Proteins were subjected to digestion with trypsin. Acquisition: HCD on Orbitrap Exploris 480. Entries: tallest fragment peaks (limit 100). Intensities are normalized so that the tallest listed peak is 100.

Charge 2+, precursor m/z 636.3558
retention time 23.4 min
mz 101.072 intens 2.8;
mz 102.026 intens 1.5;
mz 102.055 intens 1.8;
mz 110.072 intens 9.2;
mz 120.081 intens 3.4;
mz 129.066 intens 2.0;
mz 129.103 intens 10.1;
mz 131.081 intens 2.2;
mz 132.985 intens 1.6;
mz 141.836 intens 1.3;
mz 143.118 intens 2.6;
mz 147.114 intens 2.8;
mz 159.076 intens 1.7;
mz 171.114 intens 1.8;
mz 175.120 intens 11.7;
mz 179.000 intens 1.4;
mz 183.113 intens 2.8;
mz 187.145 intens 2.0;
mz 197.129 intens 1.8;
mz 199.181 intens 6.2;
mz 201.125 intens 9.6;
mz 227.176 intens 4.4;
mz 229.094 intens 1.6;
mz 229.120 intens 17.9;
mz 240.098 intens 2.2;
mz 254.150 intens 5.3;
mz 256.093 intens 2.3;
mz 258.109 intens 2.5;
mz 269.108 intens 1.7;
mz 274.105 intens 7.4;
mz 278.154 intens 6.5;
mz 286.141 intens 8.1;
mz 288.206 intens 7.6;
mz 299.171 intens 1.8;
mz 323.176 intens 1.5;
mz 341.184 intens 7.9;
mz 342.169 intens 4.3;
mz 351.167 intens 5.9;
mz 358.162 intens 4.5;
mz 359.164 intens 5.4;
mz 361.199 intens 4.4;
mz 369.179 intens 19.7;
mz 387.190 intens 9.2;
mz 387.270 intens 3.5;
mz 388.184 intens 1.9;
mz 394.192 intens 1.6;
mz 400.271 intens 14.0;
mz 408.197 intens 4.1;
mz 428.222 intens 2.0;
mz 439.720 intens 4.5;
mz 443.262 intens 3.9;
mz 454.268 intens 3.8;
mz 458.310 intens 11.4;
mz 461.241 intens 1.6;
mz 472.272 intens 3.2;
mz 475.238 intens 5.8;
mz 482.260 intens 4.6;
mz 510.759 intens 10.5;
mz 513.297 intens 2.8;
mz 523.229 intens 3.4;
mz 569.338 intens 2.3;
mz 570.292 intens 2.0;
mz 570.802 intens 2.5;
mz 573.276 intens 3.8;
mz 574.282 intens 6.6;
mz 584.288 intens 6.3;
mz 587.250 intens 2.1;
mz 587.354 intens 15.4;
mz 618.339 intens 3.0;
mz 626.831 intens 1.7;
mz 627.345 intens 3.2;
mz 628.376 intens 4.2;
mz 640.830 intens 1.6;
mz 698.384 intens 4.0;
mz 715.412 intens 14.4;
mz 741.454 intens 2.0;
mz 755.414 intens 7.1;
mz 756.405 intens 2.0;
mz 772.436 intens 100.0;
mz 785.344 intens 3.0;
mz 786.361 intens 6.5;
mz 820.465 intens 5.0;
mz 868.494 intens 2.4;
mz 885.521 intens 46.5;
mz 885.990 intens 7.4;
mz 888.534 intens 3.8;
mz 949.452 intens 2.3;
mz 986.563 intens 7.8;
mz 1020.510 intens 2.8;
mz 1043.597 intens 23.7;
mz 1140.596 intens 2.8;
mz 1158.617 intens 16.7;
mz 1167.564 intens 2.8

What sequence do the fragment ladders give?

With a charge of 2+, the precursor at m/z 636.3558 amounts to 1270.697 Da as a neutral molecule.

y ions read from the C-terminal end; the starting point is water plus a proton (19.018):
y1 175.120: +156.102 = R
y2 288.206: +113.086 = L/I
y3 387.270: +99.064 = V
y4 458.310: +71.040 = A
y5 587.354: +129.044 = E
y6 715.412: +128.058 = Q
y7 772.436: +57.024 = G
y8 885.521: +113.085 = L/I
y9 986.563: +101.042 = T
y10 1043.597: +57.034 = G
y11 1158.617: +115.020 = D
What is left from the last y ion to MH+: 113.09 = L/I

b series, read from the N-terminus, beginning at a proton (1.007):
b2 229.120: +228.113 = perhaps D + L/I, or E + V, or M + P (order unknown)
b3 286.141: +57.021 = G
b4 387.190: +101.049 = T

With a calculated mass of 1270.688 Da, LDGTLGQEAVLR is the matched peptide. The masses do not tell L from I, so that choice is not read from the ladders.

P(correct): 99%
Peaks accounted for: y1 = 175.120 | y2 = 288.206 | y3 = 387.270 | y4 = 458.310 | y5 = 587.354 | y6 = 715.412 | y7 = 772.436 | y8 = 885.521 | y8^2+ = 443.262 | y9 = 986.563 | y10 = 1043.597 | y11 = 1158.617 | b2 = 229.120 | b3 = 286.141 | b4 = 387.190 | y5-18 = 569.338 | y6-17 = 698.384 | y7-17 = 755.414 | y8-17 = 868.494 | y10-18^2+ = 513.297 | y11-18 = 1140.596 | y11-18^2+ = 570.802 | b4-18 = 369.179 | b5-18 = 482.260 | a2 = 201.125 | precursor-18^2+ = 627.345 | internal-GT-28 = 131.081 | internal-LG-28 = 143.118 | internal-GT = 159.076 | internal-LG = 171.114 | internal-QE-18 = 240.098 | internal-DGT-18 = 256.093 | internal-QE = 258.109 | internal-DGT = 274.105 | internal-LGQ = 299.171 | Q immonium = 101.072 | E immonium = 102.055